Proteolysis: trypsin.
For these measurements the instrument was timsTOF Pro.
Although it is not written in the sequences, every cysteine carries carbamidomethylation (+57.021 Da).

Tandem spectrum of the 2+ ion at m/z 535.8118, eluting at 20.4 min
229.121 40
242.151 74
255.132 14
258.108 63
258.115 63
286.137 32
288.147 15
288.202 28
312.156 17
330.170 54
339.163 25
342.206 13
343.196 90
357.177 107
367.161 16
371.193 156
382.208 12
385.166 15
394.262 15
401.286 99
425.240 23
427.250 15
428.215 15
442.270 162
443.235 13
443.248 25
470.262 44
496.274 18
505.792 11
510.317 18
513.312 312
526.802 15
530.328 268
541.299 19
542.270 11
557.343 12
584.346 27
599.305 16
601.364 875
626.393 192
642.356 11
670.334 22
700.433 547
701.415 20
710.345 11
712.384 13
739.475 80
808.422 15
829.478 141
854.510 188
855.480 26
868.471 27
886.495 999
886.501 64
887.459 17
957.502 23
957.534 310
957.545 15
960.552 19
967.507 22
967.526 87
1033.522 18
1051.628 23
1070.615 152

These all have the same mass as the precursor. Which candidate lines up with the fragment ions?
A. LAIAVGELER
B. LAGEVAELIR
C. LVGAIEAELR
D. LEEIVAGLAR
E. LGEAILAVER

B; LAGEVAELIR.

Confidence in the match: secure
Identified fragments: y5 601.364, y6 700.433, y4-17 513.312, y9 957.534, y4 530.328, b4 371.193, parent 1070.615, y7 829.478, internal AGEV 357.177, y3 401.286, a4 343.196, b3 242.151, y8 886.501, internal AGE 258.108, b5 470.262, internal GEV 286.137, y2 288.202, y5-17 584.346, b7 670.334, b6 541.299, parent-18^2+ 526.802, y6-17^2+ 342.206